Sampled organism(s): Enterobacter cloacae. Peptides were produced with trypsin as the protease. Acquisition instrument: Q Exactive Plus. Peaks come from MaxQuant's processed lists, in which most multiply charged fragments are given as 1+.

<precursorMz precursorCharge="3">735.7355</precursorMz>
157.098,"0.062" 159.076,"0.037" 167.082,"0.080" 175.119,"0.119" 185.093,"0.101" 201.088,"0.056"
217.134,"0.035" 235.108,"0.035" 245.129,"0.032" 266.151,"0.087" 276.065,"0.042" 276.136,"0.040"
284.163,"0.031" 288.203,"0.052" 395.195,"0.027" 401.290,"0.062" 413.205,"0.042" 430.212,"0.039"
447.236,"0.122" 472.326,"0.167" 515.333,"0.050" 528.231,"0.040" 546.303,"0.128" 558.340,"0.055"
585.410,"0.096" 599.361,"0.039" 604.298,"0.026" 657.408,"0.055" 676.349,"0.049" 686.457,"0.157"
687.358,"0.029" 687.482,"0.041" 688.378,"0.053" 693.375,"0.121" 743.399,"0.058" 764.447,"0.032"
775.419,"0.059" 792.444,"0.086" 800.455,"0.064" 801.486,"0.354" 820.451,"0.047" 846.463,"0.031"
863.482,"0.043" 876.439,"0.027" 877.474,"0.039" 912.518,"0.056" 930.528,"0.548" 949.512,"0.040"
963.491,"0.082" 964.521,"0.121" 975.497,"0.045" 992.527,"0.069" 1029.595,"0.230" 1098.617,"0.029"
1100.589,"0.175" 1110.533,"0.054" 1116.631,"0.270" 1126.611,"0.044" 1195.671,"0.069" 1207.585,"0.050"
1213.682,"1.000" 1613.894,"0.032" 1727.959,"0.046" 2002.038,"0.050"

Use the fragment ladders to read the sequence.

The neutral mass of the precursor (m/z 735.7355, 3+) is 2204.185 Da.

Here is the y series, read from the C-terminus and starting from water plus a proton (19.018):
y1 175.119: +156.101 = R
y2 288.203: +113.084 = L/I
y3 401.290: +113.087 = L/I
y4 472.326: +71.036 = A
y5 585.410: +113.084 = L/I
y6 686.457: +101.047 = T
y7 801.486: +115.029 = D
y8 930.528: +129.042 = E
y9 1029.595: +99.067 = V
y10 1116.631: +87.036 = S
y11 1213.682: +97.051 = P
Between the last y ion and the whole peptide (MH+): 991.51 = an unresolved gap

b ladder, starting at 1.007 for a proton, read from the N-terminus:
b2 276.136: +275.129 = a gap that fits F + Q, or K + M(+15.99) (order open)
b3 447.236: +171.100 = K(+43.01)
b4 546.303: +99.067 = V
b5 693.375: +147.072 = F
b6 792.444: +99.069 = V
b7 863.482: +71.038 = A
b8 992.527: +129.045 = E

Partial sequence: {275.129}K(+43.01)VFVAEPSVEDTLALLR. Read L as L or I.

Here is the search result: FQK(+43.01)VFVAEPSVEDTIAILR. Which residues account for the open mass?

275.129: FQ, 275.127 by calculation
Its calculated mass is 2204.184 Da, and the precursor gives 2204.185.

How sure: probable, 90%
Assigned peaks: 157.098 = internal PS-CO; 167.082 = internal PS-H2O; 175.119 = y1; 185.093 = internal PS; 201.088 = internal AE; 266.151 = internal PSV-H2O; 276.136 = b2; 284.163 = internal PSV; 288.203 = y2; 401.290 = y3; 413.205 = internal EPSV; 430.212 = b3-NH3; 447.236 = b3; 472.326 = y4; 528.231 = internal PSVED; 546.303 = b4; 585.410 = y5; 676.349 = b5-NH3; 686.457 = y6; 693.375 = b5; 764.447 = a6; 775.419 = b6-NH3; 792.444 = b6; 801.486 = y7; 863.482 = b7; 912.518 = y8-H2O; 930.528 = y8; 975.497 = b8-NH3; 992.527 = b8; 1029.595 = y9; 1098.617 = y10-H2O; 1116.631 = y10; 1195.671 = y11-H2O; 1213.682 = y11